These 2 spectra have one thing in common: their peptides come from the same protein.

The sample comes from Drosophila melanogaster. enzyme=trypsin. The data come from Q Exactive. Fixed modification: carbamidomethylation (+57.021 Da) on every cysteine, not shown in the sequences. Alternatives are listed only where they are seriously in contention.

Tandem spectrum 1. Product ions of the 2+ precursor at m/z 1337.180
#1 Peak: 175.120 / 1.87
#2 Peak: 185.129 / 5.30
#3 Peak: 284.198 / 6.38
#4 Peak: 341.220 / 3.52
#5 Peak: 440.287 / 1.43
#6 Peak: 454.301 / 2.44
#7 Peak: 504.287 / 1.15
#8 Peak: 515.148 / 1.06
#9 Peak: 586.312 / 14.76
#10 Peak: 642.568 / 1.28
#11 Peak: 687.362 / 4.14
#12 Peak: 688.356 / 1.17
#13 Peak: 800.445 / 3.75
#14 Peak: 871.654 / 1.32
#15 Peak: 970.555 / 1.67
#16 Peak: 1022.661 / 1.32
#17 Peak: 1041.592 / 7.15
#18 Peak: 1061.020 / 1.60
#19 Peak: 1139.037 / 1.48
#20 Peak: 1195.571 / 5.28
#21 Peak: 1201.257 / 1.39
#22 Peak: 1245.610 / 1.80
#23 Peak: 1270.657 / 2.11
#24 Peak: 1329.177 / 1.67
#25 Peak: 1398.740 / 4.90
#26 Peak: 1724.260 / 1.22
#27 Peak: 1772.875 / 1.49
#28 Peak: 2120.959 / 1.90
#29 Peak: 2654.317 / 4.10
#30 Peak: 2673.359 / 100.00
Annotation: y1 = 175.120; y5 = 586.312; y6 = 687.362; y7 = 800.445; y9 = 970.555; y10 = 1041.592; y12 = 1270.657; y13 = 1398.740; y19 = 2120.959; y21²⁺ = 1139.037; y22²⁺ = 1195.571; b2 = 185.129; b3 = 284.198; b5 = 454.301; parent = 2673.359
Interpretation: ALVIGVYADEEDKNDAGILTPAGWR
How sure: 99%

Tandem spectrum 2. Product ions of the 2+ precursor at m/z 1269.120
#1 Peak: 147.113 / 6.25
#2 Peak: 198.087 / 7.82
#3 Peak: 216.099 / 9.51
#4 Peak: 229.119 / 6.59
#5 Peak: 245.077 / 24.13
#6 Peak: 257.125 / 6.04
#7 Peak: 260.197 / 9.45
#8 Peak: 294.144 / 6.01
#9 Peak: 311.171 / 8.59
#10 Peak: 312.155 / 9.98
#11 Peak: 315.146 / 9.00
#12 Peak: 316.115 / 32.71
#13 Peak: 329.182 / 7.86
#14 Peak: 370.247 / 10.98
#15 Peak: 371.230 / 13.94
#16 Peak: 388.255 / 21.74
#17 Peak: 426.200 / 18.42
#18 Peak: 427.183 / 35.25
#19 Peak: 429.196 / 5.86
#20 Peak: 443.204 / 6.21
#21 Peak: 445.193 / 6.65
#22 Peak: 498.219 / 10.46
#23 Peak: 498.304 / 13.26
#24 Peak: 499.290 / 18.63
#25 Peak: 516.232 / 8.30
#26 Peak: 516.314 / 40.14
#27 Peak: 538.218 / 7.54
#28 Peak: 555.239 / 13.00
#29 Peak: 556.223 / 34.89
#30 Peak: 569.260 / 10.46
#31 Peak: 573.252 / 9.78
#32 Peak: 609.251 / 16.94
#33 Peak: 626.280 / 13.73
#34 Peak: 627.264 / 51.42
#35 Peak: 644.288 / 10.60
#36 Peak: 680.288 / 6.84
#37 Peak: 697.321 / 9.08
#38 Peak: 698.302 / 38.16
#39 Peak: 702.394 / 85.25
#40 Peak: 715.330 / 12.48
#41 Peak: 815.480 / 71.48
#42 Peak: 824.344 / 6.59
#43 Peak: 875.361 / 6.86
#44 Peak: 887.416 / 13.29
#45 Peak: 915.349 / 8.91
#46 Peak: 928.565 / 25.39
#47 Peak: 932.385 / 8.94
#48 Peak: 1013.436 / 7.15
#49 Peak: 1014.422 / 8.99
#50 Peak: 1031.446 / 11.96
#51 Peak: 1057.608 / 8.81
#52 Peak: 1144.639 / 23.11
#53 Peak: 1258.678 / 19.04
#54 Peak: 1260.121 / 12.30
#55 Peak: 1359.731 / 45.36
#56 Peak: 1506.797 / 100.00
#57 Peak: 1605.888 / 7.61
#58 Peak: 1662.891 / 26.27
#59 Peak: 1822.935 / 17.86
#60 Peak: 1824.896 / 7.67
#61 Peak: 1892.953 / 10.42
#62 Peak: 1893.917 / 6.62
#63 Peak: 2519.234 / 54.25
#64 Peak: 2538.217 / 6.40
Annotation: y1 = 147.113; y2 = 260.197; y3 = 388.255; y4 = 516.314; y5 = 702.394; y6 = 815.480; y7 = 928.565; y8 = 1057.608; y9 = 1144.639; y10 = 1258.678; y11 = 1359.731; y12 = 1506.797; y13 = 1605.888; y14 = 1662.891; y15 = 1822.935; b2 = 216.099; b3 = 329.182; b5 = 573.252; b6 = 644.288; b7 = 715.330; b8 = 875.361; b9 = 932.385; b10 = 1031.446; y3-H2O = 370.247; y3-NH3 = 371.230; y4-H2O = 498.304; y4-NH3 = 499.290; b2-H2O = 198.087; b3-H2O = 311.171; b3-NH3 = 312.155; b4-H2O = 426.200; b4-NH3 = 427.183; b5-H2O = 555.239; b5-NH3 = 556.223; b6-H2O = 626.280; b6-NH3 = 627.264; b7-H2O = 697.321; b7-NH3 = 698.302; b9-NH3 = 915.349; b10-H2O = 1013.436; b10-NH3 = 1014.422; parent-H2O²⁺ = 1260.121; internal LD = 229.119; internal DE = 245.077; internal QQ = 257.125; internal WQ = 315.146; internal DEA = 316.115; internal LDEA = 429.196; internal WQQ = 443.204; internal SLDE = 445.193
Interpretation: QSLDEAACGVFTNSEILWQQIK
How sure: 99%

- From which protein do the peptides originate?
  Cytosol aminopeptidase (S-Lap1, Q9VSM6).

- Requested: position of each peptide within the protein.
  ALVIGVYADEEDKNDAGILTPAGWR (55-79), QSLDEAACGVFTNSEILWQQIK (427-448).

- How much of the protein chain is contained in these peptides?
  47 of 555 residues (8%).